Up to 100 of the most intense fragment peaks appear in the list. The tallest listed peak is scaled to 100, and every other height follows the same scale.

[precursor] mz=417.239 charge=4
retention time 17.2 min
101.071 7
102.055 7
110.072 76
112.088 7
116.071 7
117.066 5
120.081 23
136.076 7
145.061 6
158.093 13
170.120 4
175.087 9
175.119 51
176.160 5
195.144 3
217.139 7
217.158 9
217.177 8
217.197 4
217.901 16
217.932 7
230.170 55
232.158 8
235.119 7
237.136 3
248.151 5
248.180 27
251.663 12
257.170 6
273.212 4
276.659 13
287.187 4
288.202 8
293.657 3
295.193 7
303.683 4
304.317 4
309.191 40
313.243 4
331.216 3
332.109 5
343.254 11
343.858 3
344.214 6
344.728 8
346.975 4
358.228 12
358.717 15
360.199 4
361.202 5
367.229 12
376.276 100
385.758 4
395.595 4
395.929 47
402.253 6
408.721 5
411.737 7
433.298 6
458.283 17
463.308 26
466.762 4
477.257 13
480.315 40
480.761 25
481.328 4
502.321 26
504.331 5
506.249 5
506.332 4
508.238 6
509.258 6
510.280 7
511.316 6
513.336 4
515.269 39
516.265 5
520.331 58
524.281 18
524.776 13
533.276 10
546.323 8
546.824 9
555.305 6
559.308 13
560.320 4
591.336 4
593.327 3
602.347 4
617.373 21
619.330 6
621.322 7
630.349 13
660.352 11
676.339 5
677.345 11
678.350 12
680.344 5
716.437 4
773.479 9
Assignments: 376.276: y_1 +K[+229.1629], 463.308: y_2 +S, 232.158: y_2²⁺, 520.331: y_3 +G, 343.254: b_1 +[+229.1629]-L, 480.315: b_2 +H, 617.373: b_3 +H, 309.191: b_3²⁺, 716.437: b_4 +V, 358.717: b_4²⁺, 480.761: b_6²⁺ +DE, 524.281: b_7²⁺ +S, 502.321: y_3-H2O, 251.663: y_3-H2O²⁺, 515.269: b_7-H2O²⁺, 117.066: int. GS-CO, 145.061: int. GS, 237.136: int. HV, 332.109: int. DES, 102.055: immonium E, 110.072: immonium H, 230.170: intact tag
ID: [+229.1629]-LHHVDESVGSK[+229.1629] [confident, 99%]
Chemical formula: C67[13C]8H122N18[15N]2O22
Calculated mass: 1664.9252 Da
Explained intensity: 48%
Backbone bonds with an ion: 9 of 10

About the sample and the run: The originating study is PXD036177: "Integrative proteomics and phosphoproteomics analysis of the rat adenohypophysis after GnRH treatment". The biological material was derived from Rattus norvegicus. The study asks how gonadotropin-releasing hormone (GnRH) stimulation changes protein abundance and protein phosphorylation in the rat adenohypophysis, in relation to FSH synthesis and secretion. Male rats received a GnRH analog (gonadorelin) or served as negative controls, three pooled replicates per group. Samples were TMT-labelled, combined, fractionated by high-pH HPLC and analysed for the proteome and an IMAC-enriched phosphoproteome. Sample conditions: material: adenohypophysis; multiplexed conditions: negative control and GnRH (gonadorelin) treated. The peptides result from digestion with trypsin. Setup: Q Exactive HF, HCD.